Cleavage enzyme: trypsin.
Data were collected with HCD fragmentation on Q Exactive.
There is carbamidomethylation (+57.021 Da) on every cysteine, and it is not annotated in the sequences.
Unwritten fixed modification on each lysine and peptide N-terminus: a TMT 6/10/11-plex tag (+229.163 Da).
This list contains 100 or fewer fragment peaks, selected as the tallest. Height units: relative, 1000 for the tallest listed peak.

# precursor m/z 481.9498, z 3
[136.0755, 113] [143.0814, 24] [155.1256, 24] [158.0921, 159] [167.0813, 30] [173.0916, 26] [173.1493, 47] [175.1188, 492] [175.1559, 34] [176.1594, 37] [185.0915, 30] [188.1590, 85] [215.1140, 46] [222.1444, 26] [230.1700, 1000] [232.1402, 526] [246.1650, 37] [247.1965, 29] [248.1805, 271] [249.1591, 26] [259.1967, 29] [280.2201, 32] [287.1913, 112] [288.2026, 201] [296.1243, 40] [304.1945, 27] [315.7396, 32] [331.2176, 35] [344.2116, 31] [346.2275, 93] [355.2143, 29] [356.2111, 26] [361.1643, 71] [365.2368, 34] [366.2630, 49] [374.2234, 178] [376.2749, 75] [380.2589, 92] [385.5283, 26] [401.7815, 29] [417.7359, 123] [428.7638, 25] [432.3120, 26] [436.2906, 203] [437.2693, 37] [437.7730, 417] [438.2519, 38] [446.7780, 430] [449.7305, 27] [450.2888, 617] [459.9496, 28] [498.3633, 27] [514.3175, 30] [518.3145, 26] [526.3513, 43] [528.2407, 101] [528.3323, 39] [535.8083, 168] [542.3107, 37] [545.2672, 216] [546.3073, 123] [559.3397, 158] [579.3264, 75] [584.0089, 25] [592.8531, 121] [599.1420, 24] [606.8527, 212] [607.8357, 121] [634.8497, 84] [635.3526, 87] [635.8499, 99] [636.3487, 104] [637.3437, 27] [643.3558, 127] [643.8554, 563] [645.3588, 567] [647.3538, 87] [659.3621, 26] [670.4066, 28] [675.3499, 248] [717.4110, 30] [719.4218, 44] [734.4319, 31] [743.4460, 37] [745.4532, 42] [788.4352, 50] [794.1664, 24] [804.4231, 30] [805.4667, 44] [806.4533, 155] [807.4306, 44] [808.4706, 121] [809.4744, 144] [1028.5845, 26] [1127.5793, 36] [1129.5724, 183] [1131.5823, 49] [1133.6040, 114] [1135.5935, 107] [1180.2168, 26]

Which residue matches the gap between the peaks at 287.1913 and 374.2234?
The gap amounts to 87.0321; the matching residue is serine (S) at residue mass 87.0320.

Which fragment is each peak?
158.0921: y1-NH3 | 175.1188: y1 | 215.1140: y2-NH3 | 230.1700: cleaved tag | 232.1402: y2 | 259.1967: a1 | 287.1913: b1 | 346.2275: a2 | 356.2111: b2-H2O | 374.2234: b2 | 450.2888: b5++ | 514.3175: a4 | 526.3513: int(PAK) | 528.2407: y5-NH3 | 535.8083: y8++ | 542.3107: b4 | 545.2672: y5 | 579.3264: y9++ | 606.8527: b8++

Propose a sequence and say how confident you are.
GSPAKPSEGR (95%)

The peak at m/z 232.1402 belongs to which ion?
m/z 232.1402 is due to y2, that is, the last 2 residues (GR), charge 1+.

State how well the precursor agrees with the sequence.
Calc. m/z 481.9489, error +2.0 ppm.